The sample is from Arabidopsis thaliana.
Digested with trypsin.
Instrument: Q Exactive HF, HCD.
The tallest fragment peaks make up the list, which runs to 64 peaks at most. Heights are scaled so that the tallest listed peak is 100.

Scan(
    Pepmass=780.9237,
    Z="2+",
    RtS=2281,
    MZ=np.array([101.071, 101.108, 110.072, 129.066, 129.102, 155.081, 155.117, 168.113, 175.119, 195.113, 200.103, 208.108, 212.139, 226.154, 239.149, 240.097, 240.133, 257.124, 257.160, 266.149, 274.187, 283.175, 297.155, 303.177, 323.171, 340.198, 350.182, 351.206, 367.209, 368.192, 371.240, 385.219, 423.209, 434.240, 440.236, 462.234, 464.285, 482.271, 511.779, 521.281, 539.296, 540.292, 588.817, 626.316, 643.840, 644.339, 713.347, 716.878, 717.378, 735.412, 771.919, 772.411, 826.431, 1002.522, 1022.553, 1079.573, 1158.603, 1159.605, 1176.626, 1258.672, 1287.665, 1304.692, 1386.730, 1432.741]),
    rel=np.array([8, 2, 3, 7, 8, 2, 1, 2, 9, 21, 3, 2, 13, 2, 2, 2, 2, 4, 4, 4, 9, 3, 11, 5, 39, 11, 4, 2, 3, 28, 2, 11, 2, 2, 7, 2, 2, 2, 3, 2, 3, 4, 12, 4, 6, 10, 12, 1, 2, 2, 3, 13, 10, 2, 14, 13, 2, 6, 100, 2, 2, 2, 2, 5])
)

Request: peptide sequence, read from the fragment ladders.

Converting the precursor at m/z 780.9237 (2+) to neutral mass gives 1559.833 Da.

Series: y; read from: C-terminus; start: water plus a proton (19.018):
y1 175.119: +156.101 = R
y2 303.177: +128.058 = Q
y3 440.236: +137.059 = H
y4 626.316: +186.080 = W
y5 713.347: +87.031 = S
y6 826.431: +113.084 = L/I
y8 1022.553: +196.122 = a gap consistent with P + V
y9 1079.573: +57.020 = G
y10 1176.626: +97.053 = P
y11 1304.692: +128.066 = Q
y 1432.741: +128.049 = a gap consistent with Q, or A + G
From the final y ion to the full peptide (MH+): 128.10 = K

Stepping through the b ions from the N-terminus, beginning from a proton (1.007):
b 257.160: +256.153 = a gap consistent with K + Q
b 385.219: +128.059 = Q
b 482.271: +97.052 = P
b 539.296: +57.025 = G
b 735.412: +196.116 = a gap consistent with P + V
b 1258.672: +523.260 = an unresolved gap
b 1386.730: +128.058 = Q
Gap between the last b ion and the whole peptide (MH+, less water): 156.10 = R

Putting the steps together: K(128.049 Da)QPG(196.116 Da)LSWHQR. This is not a full sequence. L stands for leucine or isoleucine, which have the same mass.

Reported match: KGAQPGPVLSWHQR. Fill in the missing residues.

128.049: GA, 128.059 by calculation
196.116: PV, 196.121 by calculation
Its calculated mass is 1559.832 Da, and the precursor gives 1559.833.

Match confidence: very strong
Explained peaks: 101.071 is Q immonium, 101.108 is a1+, 110.072 is H immonium, 129.066 is internal GA, 155.081 is internal PG, 168.113 is b2-H2O+, 175.119 is y1+, 200.103 is internal AQ, 239.149 is b3-H2O+, 240.133 is b3-NH3+, 257.124 is internal GAQ, 257.160 is b3+, 297.155 is internal AQP, 303.177 is y2+, 367.209 is b4-H2O+, 368.192 is b4-NH3+, 385.219 is b4+, 423.209 is y3-NH3+, 440.236 is y3+, 464.285 is internal PGPVL, 482.271 is b5+, 511.779 is y8++, 521.281 is b6-H2O+, 539.296 is b6+, 540.292 is y9++, 588.817 is y10++, 626.316 is y4+, 643.840 is y11-H2O++, 644.339 is y11-NH3++, 713.347 is y5+, 716.878 is y13++, 717.378 is y13++ 13C, 735.412 is b8+, 771.919 is prec-H2O++, 772.411 is prec-NH3++, 826.431 is y6+, 1022.553 is y8+, 1079.573 is y9+, 1159.605 is y10-NH3+, 1176.626 is y10+, 1258.672 is b12+, 1287.665 is y11-NH3+, 1304.692 is y11+, 1386.730 is b13+, 1432.741 is y13+